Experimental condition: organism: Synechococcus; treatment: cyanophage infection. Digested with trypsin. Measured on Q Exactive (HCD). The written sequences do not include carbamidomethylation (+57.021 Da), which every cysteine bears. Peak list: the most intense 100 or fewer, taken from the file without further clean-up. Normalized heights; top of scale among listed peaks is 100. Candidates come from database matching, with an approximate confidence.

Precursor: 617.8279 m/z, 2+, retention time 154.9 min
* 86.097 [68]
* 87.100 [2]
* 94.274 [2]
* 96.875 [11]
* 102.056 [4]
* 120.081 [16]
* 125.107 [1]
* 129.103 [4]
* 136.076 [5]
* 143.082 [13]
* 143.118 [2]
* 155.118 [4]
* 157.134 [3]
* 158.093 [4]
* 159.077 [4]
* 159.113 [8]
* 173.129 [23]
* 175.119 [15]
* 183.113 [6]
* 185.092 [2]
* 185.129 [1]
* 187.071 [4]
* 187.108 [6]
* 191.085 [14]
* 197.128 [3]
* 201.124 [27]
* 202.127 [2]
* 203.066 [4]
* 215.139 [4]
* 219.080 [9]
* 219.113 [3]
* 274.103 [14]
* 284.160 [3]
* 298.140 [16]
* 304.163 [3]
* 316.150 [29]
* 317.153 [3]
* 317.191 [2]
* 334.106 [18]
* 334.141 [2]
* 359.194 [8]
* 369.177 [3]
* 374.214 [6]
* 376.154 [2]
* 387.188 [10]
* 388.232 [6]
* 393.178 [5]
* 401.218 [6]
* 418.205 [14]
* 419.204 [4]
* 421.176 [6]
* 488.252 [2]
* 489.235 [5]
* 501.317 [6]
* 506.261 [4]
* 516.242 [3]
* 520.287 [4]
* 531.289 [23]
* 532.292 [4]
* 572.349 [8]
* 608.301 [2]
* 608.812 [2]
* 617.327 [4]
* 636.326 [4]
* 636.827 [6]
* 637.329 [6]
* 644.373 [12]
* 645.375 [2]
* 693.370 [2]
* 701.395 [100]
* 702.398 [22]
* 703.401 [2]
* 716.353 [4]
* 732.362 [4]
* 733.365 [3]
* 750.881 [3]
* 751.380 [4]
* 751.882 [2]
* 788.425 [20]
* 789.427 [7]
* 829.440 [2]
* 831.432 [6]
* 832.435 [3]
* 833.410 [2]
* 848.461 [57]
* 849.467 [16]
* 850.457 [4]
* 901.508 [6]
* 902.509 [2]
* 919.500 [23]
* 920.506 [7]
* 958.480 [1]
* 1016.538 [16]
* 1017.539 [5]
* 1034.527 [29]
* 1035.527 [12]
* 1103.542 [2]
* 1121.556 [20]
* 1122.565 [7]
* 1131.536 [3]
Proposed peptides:
1) LSDAFGLINER, 99%
Mass error: +4.8 ppm | Cleavages seen: 10 of 10 | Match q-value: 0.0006 | Neutral mass: 1233.641 Da | Cleavage: one end was not made by the enzyme | Stretches of unproven order: none
Interpreted peaks:
86.097,imm(L/I)
87.100,imm(L/I) iso1
102.056,imm(E)
120.081,imm(F)
158.093,y1-NH3
159.077,DA-CO internal
173.129,a2
175.119,y1
183.113,b2-H2O
187.071,DA internal
201.124,b2
202.127,b2 iso1
203.066,SD internal
219.113,AF internal
274.103,SDA internal
298.140,b3-H2O
304.163,y2
316.150,b3
317.153,b3 iso1
334.141,DAF internal
359.194,a4
369.177,b4-H2O
387.188,b4
418.205,y3
516.242,b5-H2O
531.289,y4
532.292,y4 iso1
644.373,y5
645.375,y5 iso1
701.395,y6
702.398,y6 iso1
703.401,y6 iso2
831.432,y7-NH3
832.435,y7-NH3 iso1
848.461,y7
849.467,y7 iso1
919.500,y8
920.506,y8 iso1
1034.527,y9
1035.527,y9 iso1
1103.542,y10-H2O
1121.556,y10
1122.565,y10 iso1